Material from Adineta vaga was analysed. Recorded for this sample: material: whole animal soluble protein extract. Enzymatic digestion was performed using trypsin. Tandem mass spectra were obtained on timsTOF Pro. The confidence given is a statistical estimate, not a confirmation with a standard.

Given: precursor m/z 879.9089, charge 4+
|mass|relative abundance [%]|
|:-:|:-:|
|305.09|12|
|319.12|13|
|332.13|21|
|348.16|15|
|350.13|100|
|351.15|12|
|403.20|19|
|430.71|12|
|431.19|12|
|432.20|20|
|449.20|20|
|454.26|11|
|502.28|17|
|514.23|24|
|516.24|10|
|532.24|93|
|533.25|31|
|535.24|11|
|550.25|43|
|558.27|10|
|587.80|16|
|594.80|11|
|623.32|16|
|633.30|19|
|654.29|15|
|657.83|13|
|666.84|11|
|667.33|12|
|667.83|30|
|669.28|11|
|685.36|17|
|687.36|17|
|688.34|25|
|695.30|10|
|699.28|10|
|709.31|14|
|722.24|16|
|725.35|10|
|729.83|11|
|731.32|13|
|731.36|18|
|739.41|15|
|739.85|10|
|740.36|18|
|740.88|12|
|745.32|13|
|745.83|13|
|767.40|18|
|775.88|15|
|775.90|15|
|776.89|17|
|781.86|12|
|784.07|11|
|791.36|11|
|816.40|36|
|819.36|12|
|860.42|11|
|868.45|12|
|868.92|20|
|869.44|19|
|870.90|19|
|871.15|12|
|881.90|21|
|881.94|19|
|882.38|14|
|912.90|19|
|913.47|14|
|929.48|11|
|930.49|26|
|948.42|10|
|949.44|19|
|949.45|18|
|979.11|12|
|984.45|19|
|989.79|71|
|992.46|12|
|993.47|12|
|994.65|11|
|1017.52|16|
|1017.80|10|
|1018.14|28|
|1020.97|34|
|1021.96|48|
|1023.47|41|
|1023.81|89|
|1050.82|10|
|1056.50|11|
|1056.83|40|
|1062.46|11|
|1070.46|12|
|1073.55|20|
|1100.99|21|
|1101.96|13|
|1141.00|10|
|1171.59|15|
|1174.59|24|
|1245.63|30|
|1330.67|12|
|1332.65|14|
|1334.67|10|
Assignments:
305.09	int. C(+57.02)GS
332.13	b3-18
350.13	b3
431.19	b4-18
449.20	b4
502.28	y4
532.24	b5-18
550.25	b5
587.80	y11^2
594.80	b11^2
623.32	y12^2
657.83	y13-18^2
666.84	y13^2
687.36	y6
729.83	b13-18^2
731.36	y14-18^2
740.36	y14^2
775.88	y15^2
816.40	y7
860.42	y16-17^2
868.92	y16^2
881.90	b16-18^2
882.38	b16-17^2
929.48	y8
989.79	y27^3
992.46	y18^2
1020.97	y19^2
1023.47	y28^3
1023.81	y28^3+i
1056.50	y29^3
1056.83	y29^3+i
1073.55	y10
1100.99	y20^2
1174.59	y11
1245.63	y12
1332.65	y13
Possible sequences:
1. EGYVTPIKDQGQC(+57.02)GSC(+57.02)WAFSATGSLEGQHFAK: near certain, 99%
Modified residues: carbamidomethylation on C13 and carbamidomethylation on C16; Monoisotopic mass: 3515.5874 Da; Mass error: +5.4 ppm; Share of listed intensity explained: 50%; Bond coverage: 18 of 31; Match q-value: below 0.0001; Order taken from the database: E1-Y3, P6-G11, S15-C16, G23-S24, G27-Q28, H29-K32